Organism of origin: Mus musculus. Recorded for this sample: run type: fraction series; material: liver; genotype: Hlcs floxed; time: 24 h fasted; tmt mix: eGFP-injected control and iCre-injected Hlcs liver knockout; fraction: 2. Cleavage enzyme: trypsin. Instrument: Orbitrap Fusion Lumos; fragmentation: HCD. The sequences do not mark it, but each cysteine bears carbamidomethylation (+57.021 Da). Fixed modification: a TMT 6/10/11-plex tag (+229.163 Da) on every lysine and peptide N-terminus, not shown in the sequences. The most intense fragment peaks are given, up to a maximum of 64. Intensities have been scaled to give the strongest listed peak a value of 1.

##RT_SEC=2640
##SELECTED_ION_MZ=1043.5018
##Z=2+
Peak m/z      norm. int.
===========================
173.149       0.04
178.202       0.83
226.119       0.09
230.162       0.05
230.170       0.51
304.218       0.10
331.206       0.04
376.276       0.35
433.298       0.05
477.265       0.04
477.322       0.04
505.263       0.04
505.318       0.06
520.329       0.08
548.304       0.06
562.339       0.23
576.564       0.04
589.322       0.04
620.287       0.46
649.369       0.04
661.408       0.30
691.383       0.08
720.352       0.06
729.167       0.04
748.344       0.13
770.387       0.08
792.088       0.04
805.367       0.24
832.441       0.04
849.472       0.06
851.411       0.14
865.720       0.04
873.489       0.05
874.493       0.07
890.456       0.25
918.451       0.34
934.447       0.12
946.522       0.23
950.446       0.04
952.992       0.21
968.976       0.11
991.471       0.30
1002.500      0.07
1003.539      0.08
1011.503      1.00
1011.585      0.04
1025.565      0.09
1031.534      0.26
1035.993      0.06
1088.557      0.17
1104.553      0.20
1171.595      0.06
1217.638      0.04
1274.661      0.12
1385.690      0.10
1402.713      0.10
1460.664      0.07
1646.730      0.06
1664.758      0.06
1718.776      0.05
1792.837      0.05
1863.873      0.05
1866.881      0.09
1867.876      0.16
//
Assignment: GW(+31.99)DQGLLGM(+15.99)CEGEK
Estimated confidence: 0.90
Modified residues: dioxidation on W2 and oxidation on M9
Chemical formula: C82[13C]8H142N20[15N]2O30S2
Theoretical neutral mass: 2084.9913 Da
Precursor mass error: -1.1 ppm
Intensity explained: 60%
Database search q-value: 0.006
Protein match: Peptidyl-prolyl cis-trans isomerase FKBP2 (Fkbp2, P45878)
Protein positions: 86-99
Observed mass: 2084.989 Da
Order not shown by the fragments: G1-W2
Peaks accounted for: intact tag at 230.170; y1 at 376.276; a2 at 477.265; b2 at 505.263; y2 at 505.318; y3 at 562.339; b3 at 620.287; y4 at 691.383; a4 at 720.352; b4 at 748.344; b5 at 805.367; y5 at 851.411; a6 at 890.456; b6 at 918.451; y6-CH4SO at 934.447; y7-CH4SO at 991.471; a7 at 1003.539; p-CH4SO(2+) at 1011.503; b7 at 1031.534; b8 at 1088.557; y8-CH4SO at 1104.553; b9-CH4SO at 1171.595; y9-CH4SO at 1217.638; y10-CH4SO at 1274.661; y11-CH4SO at 1402.713; b11-CH4SO at 1460.664; b13-CH4SO at 1646.730